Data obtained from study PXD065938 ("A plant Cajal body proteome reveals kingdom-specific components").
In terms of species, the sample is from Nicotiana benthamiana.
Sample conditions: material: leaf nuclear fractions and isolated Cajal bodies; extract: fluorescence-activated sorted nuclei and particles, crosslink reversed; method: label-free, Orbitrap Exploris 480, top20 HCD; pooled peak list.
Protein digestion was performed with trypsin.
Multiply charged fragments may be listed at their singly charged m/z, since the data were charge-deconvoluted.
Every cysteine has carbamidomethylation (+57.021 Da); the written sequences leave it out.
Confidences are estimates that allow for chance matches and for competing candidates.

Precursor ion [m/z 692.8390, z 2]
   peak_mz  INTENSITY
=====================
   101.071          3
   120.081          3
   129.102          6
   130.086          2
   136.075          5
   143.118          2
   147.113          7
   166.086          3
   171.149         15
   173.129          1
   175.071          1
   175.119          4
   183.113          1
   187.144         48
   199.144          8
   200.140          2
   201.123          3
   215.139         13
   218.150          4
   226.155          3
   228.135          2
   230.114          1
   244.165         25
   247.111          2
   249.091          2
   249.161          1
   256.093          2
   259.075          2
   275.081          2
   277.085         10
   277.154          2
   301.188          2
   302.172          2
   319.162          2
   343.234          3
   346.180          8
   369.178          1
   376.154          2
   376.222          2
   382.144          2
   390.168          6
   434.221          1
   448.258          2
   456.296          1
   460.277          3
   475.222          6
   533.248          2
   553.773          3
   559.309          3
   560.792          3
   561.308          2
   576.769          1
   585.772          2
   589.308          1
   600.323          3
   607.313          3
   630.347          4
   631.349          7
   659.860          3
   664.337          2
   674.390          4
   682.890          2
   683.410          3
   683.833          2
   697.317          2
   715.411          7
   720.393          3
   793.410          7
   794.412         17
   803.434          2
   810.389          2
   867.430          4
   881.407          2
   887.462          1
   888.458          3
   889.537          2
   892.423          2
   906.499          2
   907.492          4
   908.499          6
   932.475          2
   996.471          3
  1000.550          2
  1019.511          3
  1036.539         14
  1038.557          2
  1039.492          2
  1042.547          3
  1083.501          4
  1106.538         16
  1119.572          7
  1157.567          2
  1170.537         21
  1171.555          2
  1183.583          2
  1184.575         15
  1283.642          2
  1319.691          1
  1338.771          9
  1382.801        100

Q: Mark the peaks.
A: 147.113 y1 +K, 218.150 y2 +A, 460.277 y4 +EI, 607.313 y5 +M[Oxidation], 720.393 y6 +L, 867.430 y7 +M[Oxidation], 434.221 y7++, 996.471 y8 +E, 1083.501 y9 +S, 1170.537 y10 +S, 585.772 y10++, 215.139 b2 +TI, 302.172 b3 +S, 129.102 y1-H2O, 130.086 y1-NH3, 200.140 y2-H2O, 201.123 y2-NH3, 589.308 y5-H2O, 803.434 y7-CH4SO, 932.475 y8-CH4SO, 1019.511 y9-CH4SO, 533.248 y9-H2O++, 1106.538 y10-CH4SO, 553.773 y10-CH4SO++, 576.769 y10-H2O++, 187.144 a2, 683.833 precursor-H2O++, 390.168 internal-EM[Oxidation]L

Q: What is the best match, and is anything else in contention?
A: TISSEM[Oxidation]LM[Oxidation]EIAK
Assignment confidence: 99%

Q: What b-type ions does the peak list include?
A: b2 and b3.

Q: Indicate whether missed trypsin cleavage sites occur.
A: No.

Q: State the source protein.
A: Uncharacterized protein LOC104225576 (LOC104225576, A0A1U7WEN8, Nicotiana sylvestris), residues 595 to 606; it is shared, with other genes numbering 2.

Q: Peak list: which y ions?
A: y1, y2, y4, y5, y6, y7, y8, y9 and y10.